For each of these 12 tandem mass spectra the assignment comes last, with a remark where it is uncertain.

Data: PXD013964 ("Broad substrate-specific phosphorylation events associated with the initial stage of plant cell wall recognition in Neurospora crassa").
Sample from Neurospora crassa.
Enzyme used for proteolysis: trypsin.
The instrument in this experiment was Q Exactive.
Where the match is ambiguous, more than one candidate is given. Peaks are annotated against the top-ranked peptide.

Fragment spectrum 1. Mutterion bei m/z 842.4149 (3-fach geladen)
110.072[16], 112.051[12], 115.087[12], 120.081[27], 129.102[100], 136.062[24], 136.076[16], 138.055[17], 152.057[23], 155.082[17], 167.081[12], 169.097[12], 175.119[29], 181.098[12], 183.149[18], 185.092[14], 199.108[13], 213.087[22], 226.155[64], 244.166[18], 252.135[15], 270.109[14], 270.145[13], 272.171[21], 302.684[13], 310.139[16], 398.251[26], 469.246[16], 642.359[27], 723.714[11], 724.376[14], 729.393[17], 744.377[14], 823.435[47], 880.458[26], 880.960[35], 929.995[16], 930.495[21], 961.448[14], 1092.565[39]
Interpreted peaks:
129.10: y1-H2O
226.16: y2-H2O
244.17: y2
729.39: y16-H3PO4++
823.44: y9
1092.57: y12
Plausible peptides:
1. KAESPLSDAAAS(ph)PKPTAPGPSSPGPK 40%
2. KAES(ph)PLSDAAASPKPTAPGPSSPGPK 15%
3. something else 45%
Precursor neutral mass: 2524.223 Da

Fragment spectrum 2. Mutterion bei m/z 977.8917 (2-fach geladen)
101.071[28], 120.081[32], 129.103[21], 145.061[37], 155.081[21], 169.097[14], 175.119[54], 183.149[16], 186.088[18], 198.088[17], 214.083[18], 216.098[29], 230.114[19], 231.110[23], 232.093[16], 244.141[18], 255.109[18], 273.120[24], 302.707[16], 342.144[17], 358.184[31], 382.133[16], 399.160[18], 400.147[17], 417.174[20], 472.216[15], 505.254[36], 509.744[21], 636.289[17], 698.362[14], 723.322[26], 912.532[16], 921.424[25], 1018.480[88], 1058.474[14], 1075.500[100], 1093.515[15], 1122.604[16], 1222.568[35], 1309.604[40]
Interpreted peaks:
101.07: Imm-Q
120.08: Imm-F
145.06: b2
155.08: int GP
175.12: y1
186.09: int QG
198.09: int SQ-H2O
214.08: b3-H2O
216.10: int SQ
232.09: b3
244.14: y2-H3PO4
255.11: int GSQ-H2O
273.12: int GSQ
342.14: b4-H2O
358.18: y3-H3PO4
399.16: b5-H2O
400.15: b5-NH3
417.17: b5
505.25: y4-H3PO4
509.74: y9-H3PO4++
636.29: y5-H3PO4
723.32: y6-H3PO4
921.42: y8-H3PO4
1018.48: y9-H3PO4
1075.50: y10-H3PO4
1222.57: y11-H3PO4
1309.60: y12-H3PO4
Plausible peptides:
1. SGSQGMSFGPPTSMFNS(ph)R 99%
Chemical formula: C78H120N23O30PS2
Protein's organism: Neurospora crassa
Precursor neutral mass: 1953.769 Da
Residues whose order the peaks leave open: S1-G2, Q4-G5, M6-S17

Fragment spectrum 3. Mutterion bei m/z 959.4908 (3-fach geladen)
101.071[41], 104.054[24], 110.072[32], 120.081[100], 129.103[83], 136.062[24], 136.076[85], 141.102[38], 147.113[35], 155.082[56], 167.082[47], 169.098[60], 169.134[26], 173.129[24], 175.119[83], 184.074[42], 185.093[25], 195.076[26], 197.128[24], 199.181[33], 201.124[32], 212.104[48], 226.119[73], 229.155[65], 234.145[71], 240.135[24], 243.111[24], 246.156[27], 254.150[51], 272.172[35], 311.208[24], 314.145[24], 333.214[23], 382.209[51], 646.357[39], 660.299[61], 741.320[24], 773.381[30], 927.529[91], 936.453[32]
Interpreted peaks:
101.07: Imm-Q
129.10: y1-H2O
136.08: Imm-Y
147.11: y1
199.18: a2
226.12: int PAG
234.15: y2
254.15: int PGV
314.15: int NQA
333.21: y3
382.21: int PGVQ
646.36: y6
660.30: int PGVQYD
927.53: y9
Plausible peptides:
1. LLPGVQYDIYPAGIAS(ph)PNPALNQAVSK 55%
2. something else 45%
Precursor neutral mass: 2875.451 Da

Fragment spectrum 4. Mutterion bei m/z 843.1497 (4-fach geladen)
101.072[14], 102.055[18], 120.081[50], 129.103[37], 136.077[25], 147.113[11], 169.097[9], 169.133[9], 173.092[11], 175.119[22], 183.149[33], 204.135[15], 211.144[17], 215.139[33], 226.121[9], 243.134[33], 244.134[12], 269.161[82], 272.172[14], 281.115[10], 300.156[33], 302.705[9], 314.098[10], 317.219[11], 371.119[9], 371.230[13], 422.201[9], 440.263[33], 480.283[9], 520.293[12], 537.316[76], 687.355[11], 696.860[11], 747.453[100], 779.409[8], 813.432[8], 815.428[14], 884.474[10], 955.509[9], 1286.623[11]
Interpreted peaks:
101.07: a1
102.06: Imm-E
169.10: int AP
175.12: y1
183.15: int PL-CO
211.14: int PL
215.14: int TI
226.12: b2
269.16: y5++
272.17: y2
422.20: b4-H2O
440.26: y4
520.29: y5-NH3
537.32: y5
696.86: b13-NH3++
747.45: y7
Plausible peptides:
1. QPVDKKPETGTIDLTGTDDEEDS(ph)APLPPAPR 25%
2. QPVDKKPETGTIDLT(ph)GTDDEEDSAPLPPAPR 10%
3. QPVDKKPETGT(ph)IDLTGTDDEEDSAPLPPAPR 10%
4. QPVDKKPET(ph)GTIDLTGTDDEEDSAPLPPAPR 10%
5. something else 45%
Precursor neutral mass: 3368.570 Da

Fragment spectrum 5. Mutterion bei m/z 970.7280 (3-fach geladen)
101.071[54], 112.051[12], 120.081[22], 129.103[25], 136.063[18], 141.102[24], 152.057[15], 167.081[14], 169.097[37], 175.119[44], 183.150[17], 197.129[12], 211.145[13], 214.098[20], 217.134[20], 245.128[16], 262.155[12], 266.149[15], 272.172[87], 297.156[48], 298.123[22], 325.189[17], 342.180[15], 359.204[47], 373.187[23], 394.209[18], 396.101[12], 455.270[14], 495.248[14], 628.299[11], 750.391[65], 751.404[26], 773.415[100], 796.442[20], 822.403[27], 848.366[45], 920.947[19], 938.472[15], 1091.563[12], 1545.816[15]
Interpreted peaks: -
Plausible peptides: unassigned
Precursor neutral mass: 2909.162 Da

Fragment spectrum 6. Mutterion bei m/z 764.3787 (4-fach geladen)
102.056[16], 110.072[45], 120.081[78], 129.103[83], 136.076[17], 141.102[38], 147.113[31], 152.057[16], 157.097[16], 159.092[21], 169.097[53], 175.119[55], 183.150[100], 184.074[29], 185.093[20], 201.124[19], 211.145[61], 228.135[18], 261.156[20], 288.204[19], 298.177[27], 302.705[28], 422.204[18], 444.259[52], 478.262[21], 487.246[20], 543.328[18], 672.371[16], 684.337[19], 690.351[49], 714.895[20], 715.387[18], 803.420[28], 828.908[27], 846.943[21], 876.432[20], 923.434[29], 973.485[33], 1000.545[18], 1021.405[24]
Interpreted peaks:
102.06: Imm-E
110.07: Imm-H
175.12: y1
298.18: int PLS
444.26: y4
543.33: y5
672.37: y6
803.42: y15++
846.94: y16++
1000.55: y9
1021.41: b9-H2O
Plausible peptides:
1. GNSRQDS(ph)LTIPLSPSVANHNTIEVPATR 45%
2. GNS(ph)RQDSLTIPLSPSVANHNTIEVPATR 35%
3. GNSRQDSLT(ph)IPLSPSVANHNTIEVPATR 10%
Protein's organism: Neurospora crassa
Precursor neutral mass: 3053.486 Da

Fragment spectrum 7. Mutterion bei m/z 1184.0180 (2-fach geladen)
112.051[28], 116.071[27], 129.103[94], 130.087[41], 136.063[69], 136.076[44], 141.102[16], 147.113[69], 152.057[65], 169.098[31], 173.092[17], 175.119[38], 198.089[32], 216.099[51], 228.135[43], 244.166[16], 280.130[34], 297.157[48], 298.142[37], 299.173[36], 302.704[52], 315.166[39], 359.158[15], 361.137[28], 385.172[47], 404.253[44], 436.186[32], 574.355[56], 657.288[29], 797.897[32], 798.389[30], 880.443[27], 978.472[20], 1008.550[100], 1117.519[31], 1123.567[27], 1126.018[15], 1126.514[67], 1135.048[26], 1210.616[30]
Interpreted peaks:
129.10: y1-H2O
130.09: y1-NH3
136.08: Imm-Y
147.11: y1
198.09: b2-H2O
216.10: b2
297.16: b3-H2O
298.14: b3-NH3
315.17: b3
361.14: int SSAD
385.17: b4-NH3
404.25: y4
574.36: y6
657.29: b7-H2O
797.90: y15-H3PO4++
1008.55: y9
1123.57: y10
1135.05: p-H3PO4++
1210.62: y11
Plausible peptides:
1. QSVSSADS(ph)DSLSDYRDGLTGVK 45%
2. QSVSSADSDS(ph)LSDYRDGLTGVK 35%
3. something else 20%
Protein's organism: Neurospora crassa
Precursor neutral mass: 2366.021 Da

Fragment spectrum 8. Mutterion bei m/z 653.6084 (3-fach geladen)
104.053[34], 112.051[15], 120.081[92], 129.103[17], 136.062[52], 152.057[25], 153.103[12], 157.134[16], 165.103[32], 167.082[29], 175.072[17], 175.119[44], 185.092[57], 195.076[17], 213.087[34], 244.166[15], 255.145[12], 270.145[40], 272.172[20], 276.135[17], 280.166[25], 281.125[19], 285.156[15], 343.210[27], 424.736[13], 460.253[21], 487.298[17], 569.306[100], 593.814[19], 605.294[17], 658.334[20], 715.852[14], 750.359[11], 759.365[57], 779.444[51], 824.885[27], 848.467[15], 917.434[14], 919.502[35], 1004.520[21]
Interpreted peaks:
104.05: Imm-M
175.12: y1
185.09: a2
195.08: b2-H2O
213.09: b2
593.81: y11-H3PO4++
658.33: y12-H3PO4++
715.85: y13-H3PO4++
759.37: y14-H3PO4++
824.89: y15-H3PO4++
917.43: y9-H3PO4
Plausible peptides:
1. DPMSDEIRPSSDS(ph)VTSR 35%
2. DPMSDEIRPSS(ph)DSVTSR 30%
3. DPMSDEIRPS(ph)SDSVTSR 10%
4. DPMSDEIRPSSDSVTS(ph)R 10%
5. something else 15%
Protein's organism: Neurospora crassa
Precursor neutral mass: 1957.803 Da

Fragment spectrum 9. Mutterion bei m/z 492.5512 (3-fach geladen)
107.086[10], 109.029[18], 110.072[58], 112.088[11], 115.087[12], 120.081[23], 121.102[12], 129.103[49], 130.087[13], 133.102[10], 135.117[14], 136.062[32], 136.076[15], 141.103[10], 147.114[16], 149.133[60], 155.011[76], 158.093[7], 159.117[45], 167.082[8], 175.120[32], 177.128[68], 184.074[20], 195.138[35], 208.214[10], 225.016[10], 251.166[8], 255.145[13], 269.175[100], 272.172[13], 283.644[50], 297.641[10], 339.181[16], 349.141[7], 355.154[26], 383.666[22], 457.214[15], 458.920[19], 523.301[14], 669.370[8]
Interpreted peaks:
110.07: Imm-H
112.09: Imm-R-NH3
158.09: y1-NH3
175.12: y1
255.15: y2-NH3
272.17: y2
297.64: b5++
355.15: b6++
383.67: b7++
457.21: b4
669.37: y7-H3PO4
Plausible peptides:
1. ARNDHDGAS(ph)SLPR 55%
2. ARNDHDGASS(ph)LPR 40%
Protein's organism: Neurospora crassa
Precursor neutral mass: 1474.632 Da

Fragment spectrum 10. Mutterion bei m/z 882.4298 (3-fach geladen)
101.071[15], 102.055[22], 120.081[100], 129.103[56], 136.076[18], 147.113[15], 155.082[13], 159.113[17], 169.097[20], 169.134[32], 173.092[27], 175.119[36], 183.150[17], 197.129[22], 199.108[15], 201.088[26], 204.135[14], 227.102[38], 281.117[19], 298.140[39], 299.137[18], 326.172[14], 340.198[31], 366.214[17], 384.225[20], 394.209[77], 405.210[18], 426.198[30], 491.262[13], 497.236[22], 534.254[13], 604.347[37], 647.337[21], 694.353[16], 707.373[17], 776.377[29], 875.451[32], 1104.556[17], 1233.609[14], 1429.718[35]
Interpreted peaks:
101.07: Imm-Q
102.06: Imm-E
175.12: y1
298.14: int PEA
299.14: b4-H3PO4
326.17: int PVE
405.21: y3
426.20: int PEAQ
497.24: int PEAQA
534.25: y4
647.34: y5
776.38: y6
875.45: y7
1104.56: y9
1233.61: y10
1429.72: y12
Plausible peptides:
1. TS(ph)AGIPLPEAQAPVETQVELETER 70%
2. T(ph)SAGIPLPEAQAPVETQVELETER 20%
Protein's organism: Neurospora crassa
Precursor neutral mass: 2644.268 Da

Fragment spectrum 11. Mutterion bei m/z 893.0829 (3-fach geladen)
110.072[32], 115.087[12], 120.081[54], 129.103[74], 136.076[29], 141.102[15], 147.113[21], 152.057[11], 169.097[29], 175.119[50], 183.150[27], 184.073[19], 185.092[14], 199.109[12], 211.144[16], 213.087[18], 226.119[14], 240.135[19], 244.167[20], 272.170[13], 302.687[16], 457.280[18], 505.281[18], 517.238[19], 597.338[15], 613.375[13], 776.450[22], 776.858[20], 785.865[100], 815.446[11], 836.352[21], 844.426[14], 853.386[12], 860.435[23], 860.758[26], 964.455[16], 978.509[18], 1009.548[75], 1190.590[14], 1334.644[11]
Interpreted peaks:
136.08: Imm-Y
175.12: y1
517.24: b9-H3PO4++
815.45: y7
836.35: b7
964.46: b8
978.51: y8
1190.59: y10
1334.64: y12
Plausible peptides:
1. DRDTNYAKS(ph)IVGSPDYMAPEVLR 85%
2. something else 15%
Chemical formula: C112H178N31O41PS
Protein's organism: Neurospora crassa
Precursor neutral mass: 2676.227 Da
Residues whose order the peaks leave open: D1-A7, S9-V11, G12-S13, P14-D15, M17-L22

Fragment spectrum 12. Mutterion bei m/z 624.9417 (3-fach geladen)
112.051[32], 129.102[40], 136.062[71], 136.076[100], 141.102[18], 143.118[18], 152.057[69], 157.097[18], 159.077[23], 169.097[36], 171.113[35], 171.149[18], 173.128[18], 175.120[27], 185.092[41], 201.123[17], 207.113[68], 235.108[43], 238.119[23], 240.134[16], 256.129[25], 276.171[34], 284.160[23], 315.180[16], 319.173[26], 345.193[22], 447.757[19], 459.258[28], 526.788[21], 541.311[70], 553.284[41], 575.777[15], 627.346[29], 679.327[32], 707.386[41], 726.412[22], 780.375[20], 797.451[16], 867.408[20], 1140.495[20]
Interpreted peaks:
136.08: Imm-Y
175.12: y1
207.11: a2
235.11: b2
319.17: y3
553.28: y5
679.33: y7-H3PO4
780.38: y8-H3PO4
867.41: y9-H3PO4
1140.50: y12-H3PO4
Plausible peptides:
1. YATTVVSADSTGS(ph)PHGSR 90%
Chemical formula: C74H118N23O32P
Protein's organism: Neurospora crassa
Precursor neutral mass: 1871.803 Da
Residues whose order the peaks leave open: Y1-A2, T3-S13, P14-H15, G16-S17